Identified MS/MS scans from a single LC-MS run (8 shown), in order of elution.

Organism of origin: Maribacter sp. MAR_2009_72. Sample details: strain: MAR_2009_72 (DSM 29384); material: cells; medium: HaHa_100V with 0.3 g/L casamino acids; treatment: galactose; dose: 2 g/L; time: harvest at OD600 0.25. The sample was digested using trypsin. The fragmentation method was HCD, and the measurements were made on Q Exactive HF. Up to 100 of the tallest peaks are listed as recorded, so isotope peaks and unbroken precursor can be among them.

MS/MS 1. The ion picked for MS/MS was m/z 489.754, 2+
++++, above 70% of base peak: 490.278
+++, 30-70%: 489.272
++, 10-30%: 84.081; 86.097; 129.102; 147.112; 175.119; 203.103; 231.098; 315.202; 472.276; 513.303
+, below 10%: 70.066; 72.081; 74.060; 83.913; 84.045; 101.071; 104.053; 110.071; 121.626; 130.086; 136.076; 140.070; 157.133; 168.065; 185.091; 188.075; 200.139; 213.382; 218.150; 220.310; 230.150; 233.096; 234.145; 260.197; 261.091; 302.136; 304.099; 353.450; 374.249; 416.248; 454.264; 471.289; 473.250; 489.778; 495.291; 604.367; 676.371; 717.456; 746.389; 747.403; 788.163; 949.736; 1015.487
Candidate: TEAYPTPAK isolated at M+1 (99%)
Explained peaks:
immonium P 70.066
a1 74.060
immonium E-H2O 84.045
immonium K-NH3 84.081
y1-H2O 129.102
y1-NH3 130.086
immonium Y 136.076
y1 147.112
y2-H2O 200.139
a2 203.103
y2 218.150
b2 231.098
b3 302.136
y3 315.202
y4 416.248
y5-H2O 495.291
y5 513.303
y6 676.371
y7 747.403

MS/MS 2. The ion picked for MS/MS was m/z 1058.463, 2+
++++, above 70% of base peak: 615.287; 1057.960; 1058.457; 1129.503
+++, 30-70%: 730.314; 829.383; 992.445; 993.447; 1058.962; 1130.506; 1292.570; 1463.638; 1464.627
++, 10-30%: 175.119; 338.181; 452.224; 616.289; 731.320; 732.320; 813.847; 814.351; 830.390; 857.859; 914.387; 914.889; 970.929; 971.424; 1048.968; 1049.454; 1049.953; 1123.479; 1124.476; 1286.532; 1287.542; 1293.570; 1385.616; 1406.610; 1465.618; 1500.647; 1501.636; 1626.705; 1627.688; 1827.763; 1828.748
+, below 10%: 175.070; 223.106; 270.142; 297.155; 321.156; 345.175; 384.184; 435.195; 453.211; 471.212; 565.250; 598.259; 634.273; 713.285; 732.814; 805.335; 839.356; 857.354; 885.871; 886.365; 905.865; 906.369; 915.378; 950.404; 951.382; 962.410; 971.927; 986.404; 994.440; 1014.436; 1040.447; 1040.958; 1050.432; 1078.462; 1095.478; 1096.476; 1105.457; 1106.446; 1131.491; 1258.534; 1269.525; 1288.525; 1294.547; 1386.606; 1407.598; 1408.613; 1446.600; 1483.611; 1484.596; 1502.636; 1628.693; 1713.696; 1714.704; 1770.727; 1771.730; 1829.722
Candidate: SSLGGSYGNYHYVDYNYR isolated at M+1 (99%)
Explained peaks:
b2 175.070
y1 175.119
b3-H2O 270.142
y2-NH3 321.156
y2 338.181
b4 345.175
b5-H2O 384.184
y3-NH3 435.195
y3 452.224
b6-H2O 471.212
y4-NH3 598.259
y4 615.287
y4 13C 616.289
b7-H2O 634.273
y5-NH3 713.285
y5 730.314
y5 13C 731.320
y5 13C2 732.320
b9-H2O 805.335
y12²⁺ 813.847
y12²⁺ 13C 814.351
y6 829.383
y6 13C 830.390
y13²⁺ 857.354
y13²⁺ 13C 857.859
y14²⁺ 885.871
y14²⁺ 13C 886.365
y15-NH3²⁺ 905.865
y15-NH3²⁺ 13C 906.369
y15²⁺ 914.387
y15²⁺ 13C 914.889
b17-NH3²⁺ 962.410
y16²⁺ 970.929
y16²⁺ 13C 971.424
y16²⁺ 13C2 971.927
b10 986.404
y7 992.445
y7 13C 993.447
y17²⁺ 1014.436
parent-H2O²⁺ 1048.968
parent-NH3²⁺ 1049.454
parent-NH3²⁺ 13C 1049.953
parent²⁺ 1057.960
parent²⁺ 13C 1058.457
parent²⁺ 13C2 1058.962
a11 1095.478
a11 13C 1096.476
b11-H2O 1105.457
b11-NH3 1106.446
b11 1123.479
b11 13C 1124.476
y8 1129.503
y8 13C 1130.506
b12-NH3 1269.525
b12 1286.532
b12 13C 1287.542
y9 1292.570
y9 13C 1293.570
b13 1385.616
y10 1406.610
y11-NH3 1446.600
y11 1463.638
b14-NH3 1483.611
b14 1500.647
y12 1626.705
y13 1713.696
y13 13C 1714.704
y14 1770.727
y14 13C 1771.730
y15 1827.763

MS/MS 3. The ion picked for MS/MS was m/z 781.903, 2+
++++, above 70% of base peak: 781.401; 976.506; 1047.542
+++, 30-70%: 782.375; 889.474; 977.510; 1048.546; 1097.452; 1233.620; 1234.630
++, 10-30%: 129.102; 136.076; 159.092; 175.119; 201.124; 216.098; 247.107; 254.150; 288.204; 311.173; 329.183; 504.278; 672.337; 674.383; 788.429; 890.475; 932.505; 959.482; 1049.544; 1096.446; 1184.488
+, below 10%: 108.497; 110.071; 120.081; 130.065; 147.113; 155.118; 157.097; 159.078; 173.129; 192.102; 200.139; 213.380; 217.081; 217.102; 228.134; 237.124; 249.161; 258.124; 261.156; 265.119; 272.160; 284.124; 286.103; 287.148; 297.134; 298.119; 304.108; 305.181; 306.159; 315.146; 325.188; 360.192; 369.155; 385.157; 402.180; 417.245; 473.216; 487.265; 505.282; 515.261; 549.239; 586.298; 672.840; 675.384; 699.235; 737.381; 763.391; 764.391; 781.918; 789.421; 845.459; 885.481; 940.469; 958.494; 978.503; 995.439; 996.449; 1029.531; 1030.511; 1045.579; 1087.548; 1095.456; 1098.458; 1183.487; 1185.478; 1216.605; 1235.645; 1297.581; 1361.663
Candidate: LSQWASTNGLSELR isolated at M+1 (99%)
Explained peaks:
AS internal 159.078
immonium W 159.092
a2 173.129
y1 175.119
b2 201.124
SQ internal 216.098
SE internal 217.081
SQ internal 13C 217.102
WA internal 258.124
QW-CO internal 287.148
y2 288.204
b3-H2O 311.173
QW internal 315.146
b3 329.183
SQW internal 402.180
y3 417.245
SQWA internal 473.216
a4 487.265
y4 504.278
y4 13C 505.282
b4 515.261
b5 586.298
y12-H2O²⁺ 672.337
y12-H2O²⁺ 13C 672.840
y6 674.383
y6 13C 675.384
parent²⁺ 781.401
y7 788.429
y8 889.474
y8 13C 890.475
y9-H2O 958.494
y9-NH3 959.482
y9 976.506
y9 13C 977.510
y10-H2O 1029.531
y10-NH3 1030.511
y10 1047.542
y10 13C 1048.546
y10 13C2 1049.544
y11-NH3 1216.605
y11 1233.620
y11 13C 1234.630

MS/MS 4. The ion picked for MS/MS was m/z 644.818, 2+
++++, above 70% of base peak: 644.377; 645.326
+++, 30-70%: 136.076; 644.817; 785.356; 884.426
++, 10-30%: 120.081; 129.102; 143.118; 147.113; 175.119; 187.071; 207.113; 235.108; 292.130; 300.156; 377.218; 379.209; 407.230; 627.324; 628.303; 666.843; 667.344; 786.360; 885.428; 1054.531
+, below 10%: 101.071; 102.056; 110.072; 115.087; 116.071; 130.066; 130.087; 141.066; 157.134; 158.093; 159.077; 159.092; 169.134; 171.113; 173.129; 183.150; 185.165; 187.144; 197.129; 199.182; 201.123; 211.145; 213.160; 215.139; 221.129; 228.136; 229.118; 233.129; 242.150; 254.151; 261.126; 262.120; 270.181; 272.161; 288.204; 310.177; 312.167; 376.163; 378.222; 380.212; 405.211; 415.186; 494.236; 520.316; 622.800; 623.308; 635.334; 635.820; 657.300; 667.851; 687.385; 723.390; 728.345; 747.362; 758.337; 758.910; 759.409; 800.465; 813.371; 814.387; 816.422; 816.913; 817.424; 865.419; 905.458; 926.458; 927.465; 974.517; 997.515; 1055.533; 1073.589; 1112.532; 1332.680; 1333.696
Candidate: YAGIVGAYN(deam)GFR (99%)
Explained peaks:
immonium F 120.081
immonium Y 136.076
y1-NH3 158.093
y1 175.119
a2 207.113
VGA internal 228.136
b2 235.108
AGI internal 242.150
GIV internal 270.181
b3 292.130
a4 377.218
a4 13C 378.222
y3 379.209
y3 13C 380.212
b4 405.211
y4 494.236
parent-H2O²⁺ 635.820
parent²⁺ 644.817
y5 657.300
y7 785.356
y7 13C 786.360
y8 884.426
y8 13C 885.428
y9 997.515
y10 1054.531
y10 13C 1055.533

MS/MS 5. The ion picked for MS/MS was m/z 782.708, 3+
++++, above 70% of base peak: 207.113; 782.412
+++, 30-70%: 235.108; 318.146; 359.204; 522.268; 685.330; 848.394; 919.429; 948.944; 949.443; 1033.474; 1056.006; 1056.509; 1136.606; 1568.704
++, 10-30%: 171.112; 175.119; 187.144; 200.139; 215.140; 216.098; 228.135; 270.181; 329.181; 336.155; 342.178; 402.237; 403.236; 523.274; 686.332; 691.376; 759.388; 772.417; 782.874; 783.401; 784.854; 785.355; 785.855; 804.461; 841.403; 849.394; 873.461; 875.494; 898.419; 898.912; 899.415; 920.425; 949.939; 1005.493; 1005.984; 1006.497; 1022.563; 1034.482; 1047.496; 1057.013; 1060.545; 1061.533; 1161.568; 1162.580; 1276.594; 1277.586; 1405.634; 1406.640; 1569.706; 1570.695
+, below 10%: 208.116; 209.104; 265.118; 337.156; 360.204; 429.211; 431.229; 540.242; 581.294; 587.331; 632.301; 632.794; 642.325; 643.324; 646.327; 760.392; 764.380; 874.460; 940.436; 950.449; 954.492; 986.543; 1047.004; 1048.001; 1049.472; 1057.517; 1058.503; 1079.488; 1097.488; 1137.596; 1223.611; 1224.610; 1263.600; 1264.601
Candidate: AYTLTNIYEDKNAYYYPSR isolated at M+1 (99%)
Explained peaks:
y1 175.119
TL-CO internal 187.144
NI-CO internal 200.139
a2 207.113
a2 13C 208.116
TL internal 215.140
TN internal 216.098
NI internal 228.135
b2 235.108
YT internal 265.118
b3-H2O 318.146
LTN internal 329.181
b3 336.155
b3 13C 337.156
y3-NH3 342.178
y3 359.204
y3 13C 360.204
DKNA internal 429.211
b4-H2O 431.229
y4 522.268
y4 13C 523.274
y9²⁺ 581.294
y5 685.330
y5 13C 686.332
y12²⁺ 784.854
y12²⁺ 13C 785.355
y12²⁺ 13C2 785.855
y13²⁺ 841.403
y6 848.394
y6 13C 849.394
y14²⁺ 898.419
y7 919.429
y7 13C 920.425
y15-NH3²⁺ 940.436
y15²⁺ 948.944
y15²⁺ 13C 949.443
y15²⁺ 13C2 949.939
y15²⁺ 13C3 950.449
y16²⁺ 1005.493
y8 1033.474
y8 13C 1034.482
y17-H2O²⁺ 1047.004
y17-NH3²⁺ 1047.496
y17-NH3²⁺ 13C 1048.001
y17²⁺ 1056.006
y17²⁺ 13C 1056.509
y17²⁺ 13C2 1057.013
y17²⁺ 13C3 1057.517
y9 1161.568
y9 13C 1162.580
y10 1276.594
y11 1405.634
y11 13C 1406.640
y12 1568.704
y12 13C 1569.706

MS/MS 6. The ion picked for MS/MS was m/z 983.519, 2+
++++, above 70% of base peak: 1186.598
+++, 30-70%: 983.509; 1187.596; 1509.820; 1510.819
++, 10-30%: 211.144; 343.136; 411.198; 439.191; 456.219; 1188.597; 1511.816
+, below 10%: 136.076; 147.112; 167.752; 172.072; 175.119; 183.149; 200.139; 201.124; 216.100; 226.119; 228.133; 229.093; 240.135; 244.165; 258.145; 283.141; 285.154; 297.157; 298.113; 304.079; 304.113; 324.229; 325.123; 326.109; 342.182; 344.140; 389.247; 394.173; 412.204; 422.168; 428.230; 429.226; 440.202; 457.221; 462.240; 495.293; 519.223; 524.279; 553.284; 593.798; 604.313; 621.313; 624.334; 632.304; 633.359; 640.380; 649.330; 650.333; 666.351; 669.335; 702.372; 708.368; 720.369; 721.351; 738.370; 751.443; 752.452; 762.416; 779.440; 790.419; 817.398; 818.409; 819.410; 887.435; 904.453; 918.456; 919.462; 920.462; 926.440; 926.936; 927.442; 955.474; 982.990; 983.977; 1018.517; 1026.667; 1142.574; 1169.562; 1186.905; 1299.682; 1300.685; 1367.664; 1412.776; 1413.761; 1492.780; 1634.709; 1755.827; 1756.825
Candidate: NGGNLPLIPANNWTNTLR isolated at M+1 (99%)
Explained peaks:
b2 172.072
y1 175.119
LP-CO internal 183.149
NL-CO internal 200.139
LP internal 211.144
TN internal 216.100
NL internal 228.133
b3 229.093
PAN internal 283.141
GNL internal 285.154
LPL internal 324.229
b4-H2O 325.123
b4-NH3 326.109
b4 343.136
b4 13C 344.140
y3 389.247
b5-NH3 439.191
b5 456.219
b5 13C 457.221
b6 553.284
y10²⁺ 593.798
b7-NH3 649.330
b7-NH3 13C 650.333
b7 666.351
a8 751.443
a8 13C 752.452
b8-NH3 762.416
b8 779.440
y6 790.419
y7-NH3 887.435
y7 904.453
y8 1018.517
y10-NH3 1169.562
y10 1186.598
y10 13C 1187.596
y10 13C2 1188.597
y11 1299.682
y11 13C 1300.685
y12 1412.776
y13-NH3 1492.780
y13 1509.820
y13 13C 1510.819
y13 13C2 1511.816

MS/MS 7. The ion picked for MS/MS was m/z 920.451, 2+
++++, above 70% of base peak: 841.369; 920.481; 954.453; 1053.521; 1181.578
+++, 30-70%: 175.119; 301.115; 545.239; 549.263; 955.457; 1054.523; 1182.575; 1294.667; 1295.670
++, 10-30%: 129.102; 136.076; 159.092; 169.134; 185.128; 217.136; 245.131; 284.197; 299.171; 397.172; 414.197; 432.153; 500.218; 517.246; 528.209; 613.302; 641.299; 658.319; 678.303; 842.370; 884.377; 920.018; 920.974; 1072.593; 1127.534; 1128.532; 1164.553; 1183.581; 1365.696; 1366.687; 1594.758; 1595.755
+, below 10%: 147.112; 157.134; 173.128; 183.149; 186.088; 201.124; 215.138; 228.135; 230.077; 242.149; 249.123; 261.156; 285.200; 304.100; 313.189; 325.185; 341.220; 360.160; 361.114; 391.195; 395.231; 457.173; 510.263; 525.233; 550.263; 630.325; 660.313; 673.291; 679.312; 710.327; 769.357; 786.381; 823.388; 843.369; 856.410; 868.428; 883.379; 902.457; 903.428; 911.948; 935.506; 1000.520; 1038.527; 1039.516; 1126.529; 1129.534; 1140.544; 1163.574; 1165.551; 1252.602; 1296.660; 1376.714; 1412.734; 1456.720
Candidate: LMDNALQVIYEGTTDR isolated at M+1 (99%)
Explained peaks:
immonium Y 136.076
AL-CO internal 157.134
y1 175.119
AL internal 185.128
NA internal 186.088
a2 217.136
QV internal 228.135
DN internal 230.077
LQ internal 242.149
b2 245.131
NAL internal 299.171
DNA internal 301.115
ALQ internal 313.189
LQV internal 341.220
b3 360.160
y3 391.195
DNAL internal 414.197
MDNA internal 432.153
b4-NH3 457.173
a5 517.246
b5-NH3 528.209
b5 545.239
y5 549.263
y5 13C 550.263
a6 630.325
b6-NH3 641.299
b6 658.319
y6 678.303
y6 13C 679.312
b7-NH3 769.357
b7 786.381
y7 841.369
y7 13C 842.370
y7 13C2 843.369
b8-NH3 868.428
y8 954.453
y8 13C 955.457
y9 1053.521
y9 13C 1054.523
y10-H2O 1163.574
y10-NH3 1164.553
y10-NH3 13C 1165.551
y10 1181.578
y10 13C 1182.575
y10 13C2 1183.581
y11 1294.667
y11 13C 1295.670
y12 1365.696
y12 13C 1366.687
y14 1594.758
y14 13C 1595.755

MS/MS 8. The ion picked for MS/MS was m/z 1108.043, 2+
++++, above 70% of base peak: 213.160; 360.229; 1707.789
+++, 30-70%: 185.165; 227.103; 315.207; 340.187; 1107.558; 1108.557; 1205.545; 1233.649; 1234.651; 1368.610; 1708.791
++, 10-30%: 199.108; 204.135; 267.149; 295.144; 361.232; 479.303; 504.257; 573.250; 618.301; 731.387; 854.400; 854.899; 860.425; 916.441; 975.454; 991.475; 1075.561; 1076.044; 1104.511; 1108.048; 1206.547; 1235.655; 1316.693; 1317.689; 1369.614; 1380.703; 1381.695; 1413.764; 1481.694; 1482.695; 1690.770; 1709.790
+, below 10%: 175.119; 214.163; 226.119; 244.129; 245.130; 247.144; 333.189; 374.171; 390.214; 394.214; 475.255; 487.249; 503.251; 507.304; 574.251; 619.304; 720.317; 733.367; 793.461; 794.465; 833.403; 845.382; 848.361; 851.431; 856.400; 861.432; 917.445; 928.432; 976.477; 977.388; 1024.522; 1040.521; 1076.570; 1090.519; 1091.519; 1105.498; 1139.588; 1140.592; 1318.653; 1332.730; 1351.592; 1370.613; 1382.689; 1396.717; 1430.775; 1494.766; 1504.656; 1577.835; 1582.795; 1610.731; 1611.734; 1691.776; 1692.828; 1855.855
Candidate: IVFFPEIYTEDELNNWGK isolated at M+1 (99%)
Explained peaks:
a2 185.165
PE-CO internal 199.108
y2 204.135
b2 213.160
b2 13C 214.163
PE internal 227.103
FP internal 245.130
VF internal 247.144
FF-CO internal 267.149
FF internal 295.144
PEI internal 340.187
b3 360.229
b3 13C 361.232
FPE internal 374.171
y3 390.214
VFF internal 394.214
PEIY internal 503.251
y4 504.257
y5 618.301
y5 13C 619.304
y6 731.387
y14²⁺ 854.400
y14²⁺ 13C 854.899
y7 860.425
y7 13C 861.432
y8 975.454
y10 1205.545
y10 13C 1206.547
y11-NH3 1351.592
y11 1368.610
y11 13C 1369.614
y11 13C2 1370.613
y12 1481.694
y12 13C 1482.695
y13 1610.731
y13 13C 1611.734
y14-NH3 1690.770
y14-NH3 13C 1691.776
b14-H2O 1692.828
y14 1707.789
y14 13C 1708.791
y14 13C2 1709.790